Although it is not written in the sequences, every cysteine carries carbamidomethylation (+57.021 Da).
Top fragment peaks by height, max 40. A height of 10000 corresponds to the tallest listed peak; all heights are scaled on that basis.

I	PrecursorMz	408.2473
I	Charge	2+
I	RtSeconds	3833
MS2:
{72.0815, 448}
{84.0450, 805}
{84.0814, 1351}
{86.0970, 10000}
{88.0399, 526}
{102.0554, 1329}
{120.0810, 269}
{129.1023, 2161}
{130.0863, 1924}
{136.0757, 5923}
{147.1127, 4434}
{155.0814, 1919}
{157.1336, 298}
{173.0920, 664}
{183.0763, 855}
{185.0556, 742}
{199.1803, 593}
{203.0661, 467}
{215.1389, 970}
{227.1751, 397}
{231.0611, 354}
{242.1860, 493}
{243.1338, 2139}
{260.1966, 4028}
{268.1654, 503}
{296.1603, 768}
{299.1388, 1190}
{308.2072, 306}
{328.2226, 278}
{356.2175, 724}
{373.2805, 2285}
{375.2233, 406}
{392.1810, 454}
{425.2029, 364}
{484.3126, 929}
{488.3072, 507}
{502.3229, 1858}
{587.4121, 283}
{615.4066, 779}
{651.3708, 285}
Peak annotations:
  84.0450 imm. E-H2O
  84.0814 imm. K-NH3
  86.0970 imm. L/I
  102.0554 a1
  129.1023 y1-H2O
  130.0863 y1-NH3
  147.1127 y1
  173.0920 a2
  183.0763 b2-H2O
  199.1803 internal LI-CO
  215.1389 internal LE-CO
  227.1751 internal LI
  242.1860 y2-H2O
  243.1338 internal LE
  260.1966 y2
  296.1603 b3-H2O
  308.2072 y5^2+
  356.2175 internal LEL
  373.2805 y3
  425.2029 b4-H2O
  484.3126 y4-H2O
  502.3229 y4
  615.4066 y5
  651.3708 b6-H2O
Candidate sequences:
1) EALELIK: 50%
2) EALELLK: 50%
Leucine and isoleucine cannot be told apart here.
Observed mass: 814.480 Da

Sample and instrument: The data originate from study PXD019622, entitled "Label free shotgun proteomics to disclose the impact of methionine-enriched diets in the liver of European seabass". organism=Dicentrarchus labrax. Sample conditions: material: liver; time: 85 days of feeding. Digested with trypsin. Tandem mass spectra were obtained on Q Exactive.